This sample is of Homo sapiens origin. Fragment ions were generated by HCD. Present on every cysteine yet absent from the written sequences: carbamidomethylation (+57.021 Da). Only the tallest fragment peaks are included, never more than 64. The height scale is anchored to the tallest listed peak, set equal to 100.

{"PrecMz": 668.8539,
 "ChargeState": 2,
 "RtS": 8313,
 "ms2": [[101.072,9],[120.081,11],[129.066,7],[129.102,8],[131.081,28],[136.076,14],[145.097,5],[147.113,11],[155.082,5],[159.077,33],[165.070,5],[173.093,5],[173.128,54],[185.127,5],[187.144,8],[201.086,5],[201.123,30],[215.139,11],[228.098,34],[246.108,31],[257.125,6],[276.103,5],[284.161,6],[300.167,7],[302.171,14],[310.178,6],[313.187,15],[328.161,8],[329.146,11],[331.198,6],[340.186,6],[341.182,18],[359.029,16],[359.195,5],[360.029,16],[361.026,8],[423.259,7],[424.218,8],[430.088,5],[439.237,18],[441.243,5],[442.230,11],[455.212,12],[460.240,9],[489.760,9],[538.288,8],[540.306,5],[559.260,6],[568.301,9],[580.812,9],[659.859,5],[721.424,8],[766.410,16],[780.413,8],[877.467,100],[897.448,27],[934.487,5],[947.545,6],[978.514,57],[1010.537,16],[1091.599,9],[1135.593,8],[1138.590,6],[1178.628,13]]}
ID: SASITPLEDLYK
Chance of being right: 99%
Modifications: none | Precursor error: +0.8 ppm | Share of listed intensity explained: 69% | Backbone bonds with an ion: 9 of 11
Matched peaks: y1 = 147.113; y2 = 310.178; y3 = 423.259; y4 = 538.288; y6 = 780.413; y7 = 877.467; y7++ = 439.237; y8 = 978.514; y8++ = 489.760; y9 = 1091.599; y10 = 1178.628; b2 = 159.077; b3 = 246.108; b4 = 359.195; b5 = 460.240; y1-H2O = 129.102; y10-H2O++ = 580.812; b3-H2O = 228.098; b4-H2O = 341.182; b5-H2O = 442.230; a2 = 131.081; a4 = 331.198; int(SI-CO) = 173.128; int(IT-CO) = 187.144; int(SI) = 201.123; int(IT) = 215.139; int(SIT-H2O) = 284.161; int(SIT) = 302.171; int(PLE) = 340.186; int(PLED) = 455.212; int(PLEDL) = 568.301; immonium Y = 136.076